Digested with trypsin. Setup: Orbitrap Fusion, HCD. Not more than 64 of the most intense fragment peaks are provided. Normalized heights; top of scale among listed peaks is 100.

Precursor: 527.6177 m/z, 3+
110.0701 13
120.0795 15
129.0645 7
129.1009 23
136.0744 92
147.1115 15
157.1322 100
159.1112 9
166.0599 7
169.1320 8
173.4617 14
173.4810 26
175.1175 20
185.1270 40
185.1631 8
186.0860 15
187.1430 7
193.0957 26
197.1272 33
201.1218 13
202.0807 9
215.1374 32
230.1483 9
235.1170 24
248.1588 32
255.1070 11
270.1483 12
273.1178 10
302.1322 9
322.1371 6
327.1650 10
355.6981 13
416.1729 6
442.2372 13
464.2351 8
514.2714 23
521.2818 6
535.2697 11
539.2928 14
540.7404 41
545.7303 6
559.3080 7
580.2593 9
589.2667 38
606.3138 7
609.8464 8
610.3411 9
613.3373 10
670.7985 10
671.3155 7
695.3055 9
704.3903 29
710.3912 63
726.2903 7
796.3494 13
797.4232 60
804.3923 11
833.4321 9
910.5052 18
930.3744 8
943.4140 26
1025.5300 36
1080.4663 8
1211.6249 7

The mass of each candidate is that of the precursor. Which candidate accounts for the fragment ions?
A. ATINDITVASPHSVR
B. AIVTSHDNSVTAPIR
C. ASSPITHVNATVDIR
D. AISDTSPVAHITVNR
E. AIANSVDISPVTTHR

Choose E, AIANSVDISPVTTHR.

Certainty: very strong, 99%
Assignments:
* 110.07 = imm H
* 157.13 = a2
* 175.12 = y1
* 185.13 = b2
* 255.11 = int. ANS-18
* 273.12 = int. ANS
* 302.13 = int. SVD
* 355.70 = y6^2+
* 416.17 = int. NSVD
* 514.27 = y4
* 606.31 = y11^2+
* 613.34 = y5
* 710.39 = y6
* 797.42 = y7
* 910.51 = y8
* 1025.53 = y9
* 1211.62 = y11
Likely interfering peptide: EIYPHFTC(cam)ATDTK (3+), giving y1 147.11, y2 248.16, y4 464.24, y5 535.27, y7 796.35, y8 943.41, y9 1080.47